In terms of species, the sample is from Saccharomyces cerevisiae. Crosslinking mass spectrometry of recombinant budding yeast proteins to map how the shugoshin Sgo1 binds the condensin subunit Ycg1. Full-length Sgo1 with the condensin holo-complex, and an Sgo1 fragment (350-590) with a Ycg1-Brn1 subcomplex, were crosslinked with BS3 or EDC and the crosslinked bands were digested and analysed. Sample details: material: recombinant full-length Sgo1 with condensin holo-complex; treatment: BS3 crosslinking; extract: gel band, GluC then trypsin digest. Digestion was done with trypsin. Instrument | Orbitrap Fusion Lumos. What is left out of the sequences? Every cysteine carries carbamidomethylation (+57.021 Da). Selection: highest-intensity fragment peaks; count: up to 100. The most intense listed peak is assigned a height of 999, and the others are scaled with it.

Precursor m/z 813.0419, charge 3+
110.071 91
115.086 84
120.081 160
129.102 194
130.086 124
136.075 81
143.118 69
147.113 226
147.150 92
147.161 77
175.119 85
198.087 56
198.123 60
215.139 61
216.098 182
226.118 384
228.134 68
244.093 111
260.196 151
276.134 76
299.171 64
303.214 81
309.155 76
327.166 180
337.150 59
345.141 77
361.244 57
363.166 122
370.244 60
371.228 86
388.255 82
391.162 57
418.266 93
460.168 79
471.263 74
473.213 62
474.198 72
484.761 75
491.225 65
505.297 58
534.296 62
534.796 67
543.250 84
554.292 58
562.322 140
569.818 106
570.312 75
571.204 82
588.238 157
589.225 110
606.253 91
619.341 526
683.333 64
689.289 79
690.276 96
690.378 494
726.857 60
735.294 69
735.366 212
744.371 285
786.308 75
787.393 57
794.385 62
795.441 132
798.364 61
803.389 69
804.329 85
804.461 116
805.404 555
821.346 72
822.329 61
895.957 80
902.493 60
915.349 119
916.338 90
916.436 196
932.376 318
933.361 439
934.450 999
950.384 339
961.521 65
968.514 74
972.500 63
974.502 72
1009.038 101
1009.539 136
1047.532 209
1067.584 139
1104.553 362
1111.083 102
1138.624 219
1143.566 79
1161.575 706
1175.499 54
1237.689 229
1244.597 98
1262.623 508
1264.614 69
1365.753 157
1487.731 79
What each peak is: 147.113: y1; 260.196: y2; 361.244: y3; 418.266: y4; 505.297: y5; 562.322: y6; 619.341: y7; 690.378: y8; 805.404: y9; 934.450: y10; 1047.532: y11; 1104.553: y12; 1161.575: y13; 1262.623: y14; 1487.731: y16; 744.371: y16(2+); 916.436: y19(2+); 216.098: b2; 363.166: b3; 491.225: b4; 606.253: b5; 821.346: b7; 950.384: b8; 1175.499: b10; 129.102: y1-H2O; 130.086: y1-NH3; 787.393: y9-H2O; 1143.566: y13-H2O; 735.366: y16-H2O(2+); 198.087: b2-H2O; 473.213: b4-H2O; 474.198: b4-NH3; 588.238: b5-H2O; 589.225: b5-NH3; 689.289: b6-H2O; 690.276: b6-NH3; 932.376: b8-H2O; 933.361: b8-NH3; 198.123: int. PQ-CO; 215.139: int. TI; 226.118: int. PQ; 228.134: int. GGI; 244.093: int. QD; 276.134: int. FQ; 309.155: int. PQT-H2O; 327.166: int. PQT; 345.141: int. QDT; 391.162: int. FQD; 460.168: int. DTNE; 554.292: int. PQTGGI; 120.081: Imm-F
Putative peptide: QSFQDTNEPQTGGIEDAGGSGTIK (prob. 0.99)
PTMs: none
Formula: C100H157N29O42
Matched intensity: 70%
Cleavages seen: 20 of 23
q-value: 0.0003
Protein: Serine/threonine-protein kinase AKL1 (AKL1, P38080)
Neutral mass: 2436.104 Da
Residues whose order the peaks leave open: Q1-S2, T6-N7, P9-Q10